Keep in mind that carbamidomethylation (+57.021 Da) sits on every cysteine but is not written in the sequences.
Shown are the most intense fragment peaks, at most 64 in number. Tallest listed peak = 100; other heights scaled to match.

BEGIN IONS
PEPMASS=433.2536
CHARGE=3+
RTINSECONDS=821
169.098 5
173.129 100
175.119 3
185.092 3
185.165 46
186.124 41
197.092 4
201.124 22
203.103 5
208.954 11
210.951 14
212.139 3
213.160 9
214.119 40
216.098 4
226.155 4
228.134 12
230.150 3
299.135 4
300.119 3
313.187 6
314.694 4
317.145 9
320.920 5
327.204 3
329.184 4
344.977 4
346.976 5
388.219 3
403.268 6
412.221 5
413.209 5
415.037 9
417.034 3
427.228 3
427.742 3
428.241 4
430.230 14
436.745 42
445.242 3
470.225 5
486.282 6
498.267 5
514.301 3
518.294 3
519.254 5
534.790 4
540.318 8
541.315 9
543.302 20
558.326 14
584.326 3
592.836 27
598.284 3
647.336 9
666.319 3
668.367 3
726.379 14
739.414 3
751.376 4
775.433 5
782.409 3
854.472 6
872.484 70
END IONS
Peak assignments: 185.165 -> a2, 213.160 -> b2, 313.187 -> internal VNV, 327.204 -> b3, 388.219 -> y6^2, 403.268 -> y3, 427.742 -> y7-H2O^2, 436.745 -> y7^2, 470.225 -> internal PKED, 486.282 -> y8^2, 518.294 -> y4, 534.790 -> y9-NH3^2, 543.302 -> y9^2, 584.326 -> y10-NH3^2, 592.836 -> y10^2, 598.284 -> internal PKEDQ, 647.336 -> y5, 726.379 -> internal PKEDQK, 775.433 -> y6, 854.472 -> y7-H2O, 872.484 -> y7
Rank 1: IVNVPKEDQKK
Estimated confidence: 0.99
Could also be: none in contention
Mass error: -0.9 ppm
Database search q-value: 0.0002
Protein: Phosphoenolpyruvate synthase (ppsA, O67899)
Position in protein: 280-290
Residues whose order the peaks leave open: Q9-K11

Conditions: The sample derives from Aquifex aeolicus. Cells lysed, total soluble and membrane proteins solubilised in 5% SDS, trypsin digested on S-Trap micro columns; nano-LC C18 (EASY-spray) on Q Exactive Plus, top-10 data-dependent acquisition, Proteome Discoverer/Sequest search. The sample: strain: VF5; material: cells; medium: SME mineral medium with H2/CO2 and thiosulfate; time: late exponential phase; extract: soluble fraction. Proteolytic enzyme: trypsin. Fragmentation was carried out by HCD.